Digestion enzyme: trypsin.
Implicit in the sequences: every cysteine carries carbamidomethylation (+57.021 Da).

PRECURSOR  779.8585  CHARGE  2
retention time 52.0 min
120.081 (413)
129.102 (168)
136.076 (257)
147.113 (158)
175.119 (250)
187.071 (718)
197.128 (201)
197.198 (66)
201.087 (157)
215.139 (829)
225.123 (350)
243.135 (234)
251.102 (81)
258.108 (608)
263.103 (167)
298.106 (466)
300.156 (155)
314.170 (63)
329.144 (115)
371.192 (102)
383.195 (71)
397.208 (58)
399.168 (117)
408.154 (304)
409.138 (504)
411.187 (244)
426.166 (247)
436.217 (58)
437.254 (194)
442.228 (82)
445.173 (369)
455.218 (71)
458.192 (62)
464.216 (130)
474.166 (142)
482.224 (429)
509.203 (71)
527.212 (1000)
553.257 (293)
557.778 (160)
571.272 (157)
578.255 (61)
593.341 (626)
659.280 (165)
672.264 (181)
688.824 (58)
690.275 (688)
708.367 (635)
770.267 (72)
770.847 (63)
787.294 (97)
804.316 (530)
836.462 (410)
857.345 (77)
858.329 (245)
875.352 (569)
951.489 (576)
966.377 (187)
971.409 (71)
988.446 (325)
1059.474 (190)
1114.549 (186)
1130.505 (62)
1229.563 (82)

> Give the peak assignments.
- y1 +R, 175.119
- y3 +YV, 437.254
- y5 +GV, 593.341
- y6 +D, 708.367
- y7 +K, 836.462
- y8 +D, 951.489
- y9 +Y, 1114.549
- y9^2, 557.778
- y10 +D, 1229.563
- y11^2 +F, 688.824
- b4, 445.173
- b8, 966.377
- parent-18^2, 770.847
- internal-FDY, 426.166
- Imm-F, 120.081
- Imm-Y, 136.076

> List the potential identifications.
(pyro)-QAFDYDKDGVYVR
Estimated probability: 0.90